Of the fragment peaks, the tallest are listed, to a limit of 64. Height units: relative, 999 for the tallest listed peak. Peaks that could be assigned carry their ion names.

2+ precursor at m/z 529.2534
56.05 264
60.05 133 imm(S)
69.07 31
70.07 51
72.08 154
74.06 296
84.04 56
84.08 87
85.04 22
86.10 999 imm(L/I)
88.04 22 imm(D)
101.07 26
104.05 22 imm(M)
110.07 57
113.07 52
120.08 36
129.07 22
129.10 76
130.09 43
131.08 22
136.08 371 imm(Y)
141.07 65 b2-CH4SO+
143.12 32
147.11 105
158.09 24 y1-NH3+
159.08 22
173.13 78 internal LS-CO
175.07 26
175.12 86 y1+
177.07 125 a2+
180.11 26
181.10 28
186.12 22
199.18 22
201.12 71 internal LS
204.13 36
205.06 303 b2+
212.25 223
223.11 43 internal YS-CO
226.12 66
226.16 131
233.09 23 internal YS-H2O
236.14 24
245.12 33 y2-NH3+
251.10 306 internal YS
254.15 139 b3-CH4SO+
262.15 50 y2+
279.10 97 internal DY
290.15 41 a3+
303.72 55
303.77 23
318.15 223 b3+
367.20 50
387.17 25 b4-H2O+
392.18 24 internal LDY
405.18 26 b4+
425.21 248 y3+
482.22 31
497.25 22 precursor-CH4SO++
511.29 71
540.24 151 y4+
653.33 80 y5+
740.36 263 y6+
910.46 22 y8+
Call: M[+15.9949]GLSLDYSR
How sure: 99%
Elemental formula: C44H72N12O16S; Monoisotopic mass: 1056.4910 Da; Precursor mass error: +1.2 ppm; Explained intensity: 64%; Bonds covered: 8 of 8; From protein: Valine--tRNA ligase (valS, A0A3F3GZL7); Taxon: Fructobacillus tropaeoli; Precursor neutral mass: 1056.492 Da

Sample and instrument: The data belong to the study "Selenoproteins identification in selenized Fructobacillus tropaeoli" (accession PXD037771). The sample analysed here came from Fructobacillus tropaeoli. Sample conditions: strain: CRL 2034; material: cell-free extract; medium: MRSf; time: 24 h growth; extract: size-exclusion chromatography selenium peak fraction, trypsin digest. Digestion was done with trypsin. Spectra were acquired by HCD fragmentation; the instrument was Q Exactive HF.